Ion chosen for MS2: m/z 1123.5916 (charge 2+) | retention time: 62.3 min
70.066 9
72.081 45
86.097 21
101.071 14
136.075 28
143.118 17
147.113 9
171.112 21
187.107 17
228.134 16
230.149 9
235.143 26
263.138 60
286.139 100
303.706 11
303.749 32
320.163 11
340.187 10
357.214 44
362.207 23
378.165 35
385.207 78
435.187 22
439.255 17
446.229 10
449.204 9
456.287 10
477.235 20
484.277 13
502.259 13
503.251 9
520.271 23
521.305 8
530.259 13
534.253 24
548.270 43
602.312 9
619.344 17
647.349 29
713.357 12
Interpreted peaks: 147.113 y1 | 521.305 y4 | 171.112 b2 | 286.139 b3 | 385.207 b4 | 548.270 b5 | 530.259 b5-H2O | 143.118 a2 | 357.214 a4 | 520.271 a5 | 228.134 VQ internal | 235.143 VY-CO internal | 263.138 VY internal | 362.207 VYV internal | 378.165 DVY internal | 477.235 DVYV internal | 70.066 imm(P) | 72.081 imm(V) | 86.097 imm(L/I) | 101.071 imm(Q) | 136.075 imm(Y)
First choice: GIDVYVVQPISEPVNDNFIK (90%)
Mods: none | Elemental formula: C103H160N24O32 | Calculated mass: 2245.1630 Da | Precursor mass error: +2.5 ppm | Measured neutral mass: 2245.169 Da

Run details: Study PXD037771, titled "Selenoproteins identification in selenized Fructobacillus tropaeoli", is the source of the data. Sample origin: Fructobacillus tropaeoli. Experimental condition: strain: CRL 2034; material: cell-free extract; medium: MRSf; time: 24 h growth; extract: size-exclusion chromatography selenium peak fraction, trypsin digest. Protein digestion was performed with trypsin. Spectra from Q Exactive HF, fragmentation method HCD.